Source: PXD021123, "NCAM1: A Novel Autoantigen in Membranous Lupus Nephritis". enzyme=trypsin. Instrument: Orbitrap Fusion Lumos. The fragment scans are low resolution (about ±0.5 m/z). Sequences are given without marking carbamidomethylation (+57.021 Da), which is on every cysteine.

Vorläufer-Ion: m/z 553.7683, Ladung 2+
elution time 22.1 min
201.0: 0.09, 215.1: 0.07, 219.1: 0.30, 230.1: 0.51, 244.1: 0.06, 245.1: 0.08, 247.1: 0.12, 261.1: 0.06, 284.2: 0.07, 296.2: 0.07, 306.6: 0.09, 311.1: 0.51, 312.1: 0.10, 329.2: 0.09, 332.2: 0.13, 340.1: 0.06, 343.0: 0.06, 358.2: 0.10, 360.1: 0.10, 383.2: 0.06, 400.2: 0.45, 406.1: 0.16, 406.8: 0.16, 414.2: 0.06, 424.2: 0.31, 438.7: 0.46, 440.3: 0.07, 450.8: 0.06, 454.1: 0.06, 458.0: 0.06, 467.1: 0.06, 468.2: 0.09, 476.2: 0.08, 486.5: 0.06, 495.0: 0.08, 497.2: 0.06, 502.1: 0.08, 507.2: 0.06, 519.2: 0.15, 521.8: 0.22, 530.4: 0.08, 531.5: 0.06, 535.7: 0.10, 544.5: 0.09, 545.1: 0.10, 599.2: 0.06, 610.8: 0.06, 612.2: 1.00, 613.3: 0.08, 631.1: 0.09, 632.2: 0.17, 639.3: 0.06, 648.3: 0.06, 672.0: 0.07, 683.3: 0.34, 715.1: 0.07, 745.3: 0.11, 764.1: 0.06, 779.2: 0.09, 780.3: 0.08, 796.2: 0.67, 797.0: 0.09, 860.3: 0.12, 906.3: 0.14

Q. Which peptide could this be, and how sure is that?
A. YM[+15.9949]LAPDAPGR
Confidence: almost certain, 99%
Not ruled out: none close

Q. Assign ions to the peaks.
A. [(329.2, "y3"), (400.2, "y4"), (612.2, "y6"), (306.6, "y6++"), (683.3, "y7"), (796.2, "y8"), (311.1, "b2"), (424.2, "b3"), (495.0, "b4"), (215.1, "y2-NH3"), (383.2, "y4-NH3"), (497.2, "y5-H2O"), (406.1, "b3-H2O"), (467.1, "a4"), (613.3, "y6 iso1")]

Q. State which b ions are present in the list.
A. b2, b3 and b4.

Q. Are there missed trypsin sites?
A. No missed sites.

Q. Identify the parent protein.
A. Collagen alpha-1(VII) chain (COL7A1, Q02388), residues 1144 to 1153.